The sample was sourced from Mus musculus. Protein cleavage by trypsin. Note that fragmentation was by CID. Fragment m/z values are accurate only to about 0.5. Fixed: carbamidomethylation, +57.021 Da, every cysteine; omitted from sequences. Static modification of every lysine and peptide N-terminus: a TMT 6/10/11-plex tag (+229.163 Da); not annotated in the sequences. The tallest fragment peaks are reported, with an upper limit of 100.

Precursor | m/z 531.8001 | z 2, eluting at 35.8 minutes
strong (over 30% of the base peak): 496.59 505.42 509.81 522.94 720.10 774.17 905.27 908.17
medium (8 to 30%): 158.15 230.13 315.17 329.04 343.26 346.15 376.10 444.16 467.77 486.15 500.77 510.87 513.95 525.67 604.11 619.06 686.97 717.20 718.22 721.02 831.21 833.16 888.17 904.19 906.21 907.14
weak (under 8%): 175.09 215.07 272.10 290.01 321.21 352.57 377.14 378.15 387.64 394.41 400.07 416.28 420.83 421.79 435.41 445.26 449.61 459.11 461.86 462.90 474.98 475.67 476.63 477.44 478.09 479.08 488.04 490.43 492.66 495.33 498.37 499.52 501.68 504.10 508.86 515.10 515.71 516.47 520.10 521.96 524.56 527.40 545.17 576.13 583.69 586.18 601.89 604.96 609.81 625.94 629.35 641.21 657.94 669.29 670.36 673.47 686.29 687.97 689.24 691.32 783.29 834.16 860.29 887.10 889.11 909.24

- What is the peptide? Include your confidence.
    LTCLGGGR (confident, 99%)

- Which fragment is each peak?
  y5++: 230.13
a1+: 315.17
y4-NH3+: 329.04
b1+: 343.26
y4+: 346.15
b2+: 444.16
b2+ isotope: 445.26
y5+: 459.11
precursor-H2O++: 522.94
a3+: 576.13
b3-H2O+: 586.18
b3+: 604.11
b3+ isotope: 604.96
y6+: 619.06
b4+: 717.20
b4+ isotope: 718.22
y7+: 720.10
y7+ isotope: 721.02
b5+: 774.17
b6+: 831.21
b7+: 888.17
b7+ isotope: 889.11

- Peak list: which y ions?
  y4, y5, y6 and y7.